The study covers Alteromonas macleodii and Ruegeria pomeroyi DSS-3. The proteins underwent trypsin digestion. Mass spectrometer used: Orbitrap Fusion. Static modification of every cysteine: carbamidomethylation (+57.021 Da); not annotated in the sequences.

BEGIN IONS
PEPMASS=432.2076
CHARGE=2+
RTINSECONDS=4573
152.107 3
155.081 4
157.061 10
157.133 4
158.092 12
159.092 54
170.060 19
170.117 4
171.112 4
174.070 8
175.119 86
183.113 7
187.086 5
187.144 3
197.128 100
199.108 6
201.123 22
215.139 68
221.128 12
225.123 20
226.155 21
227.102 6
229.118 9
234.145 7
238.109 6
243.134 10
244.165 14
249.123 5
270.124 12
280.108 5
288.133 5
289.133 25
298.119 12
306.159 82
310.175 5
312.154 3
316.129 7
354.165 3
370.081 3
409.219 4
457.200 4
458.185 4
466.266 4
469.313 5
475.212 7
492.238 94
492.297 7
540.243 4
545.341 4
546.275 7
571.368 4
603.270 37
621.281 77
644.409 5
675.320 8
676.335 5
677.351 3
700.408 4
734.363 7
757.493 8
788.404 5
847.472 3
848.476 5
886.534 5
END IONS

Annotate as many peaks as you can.
175.119 [y1+], 306.159 [y2+], 621.281 [y5+], 215.139 [a2+], 289.133 [y2-NH3+], 225.123 [b2-H2O+], 158.092 [y1-NH3+], 243.134 [b2+], 734.363 [y6+], 540.243 [b5-H2O+]

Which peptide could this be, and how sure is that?
1. EIPAM(ox)MR 98%
Further peaks fit a co-eluting peptide: SDMGLIEHYAR (3+), giving 409.219 [y3+], 546.275 [y4+], 675.320 [y5+], 788.404 [y6+]